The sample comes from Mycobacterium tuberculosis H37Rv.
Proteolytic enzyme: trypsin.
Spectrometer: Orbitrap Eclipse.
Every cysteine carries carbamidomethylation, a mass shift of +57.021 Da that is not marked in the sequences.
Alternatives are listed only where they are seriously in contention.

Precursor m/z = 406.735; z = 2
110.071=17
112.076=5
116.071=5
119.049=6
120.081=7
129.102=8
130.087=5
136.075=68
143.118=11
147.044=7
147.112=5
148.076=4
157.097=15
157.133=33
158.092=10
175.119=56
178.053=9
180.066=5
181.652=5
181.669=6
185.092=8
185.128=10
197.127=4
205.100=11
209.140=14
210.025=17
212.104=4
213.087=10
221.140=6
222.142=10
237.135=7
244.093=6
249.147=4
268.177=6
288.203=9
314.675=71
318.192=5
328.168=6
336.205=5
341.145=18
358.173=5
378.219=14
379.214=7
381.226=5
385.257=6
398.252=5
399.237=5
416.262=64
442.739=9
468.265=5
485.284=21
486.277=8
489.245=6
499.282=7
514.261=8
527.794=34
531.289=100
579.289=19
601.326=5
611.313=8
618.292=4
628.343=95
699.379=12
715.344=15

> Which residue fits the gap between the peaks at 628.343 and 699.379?
Here the gap is 71.036, a match for alanine (A) with its residue mass of 71.037.

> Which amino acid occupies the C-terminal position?
R, that is, arginine.

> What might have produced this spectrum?
IAPDQLR [secure]

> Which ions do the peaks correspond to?
175.119 y1 +R; 288.203 y2 +L; 416.262 y3 +Q; 531.289 y4 +D; 628.343 y5 +P; 314.675 y5^2+; 699.379 y6 +A; 185.128 b2 +IA; 158.092 y1-17; 398.252 y3-18; 399.237 y3-17; 514.261 y4-17; 611.313 y5-17; 157.133 a2; 185.092 internal-PD-28; 213.087 internal-PD; 244.093 internal-DQ; 341.145 internal-PDQ

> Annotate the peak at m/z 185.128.
The signal at m/z 185.128 is annotated b2: the first 2 residues (IA), charge 1+.

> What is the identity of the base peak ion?
The peak at m/z 531.289 is the ion y4, which here means the last 4 residues (DQLR), charge 1+.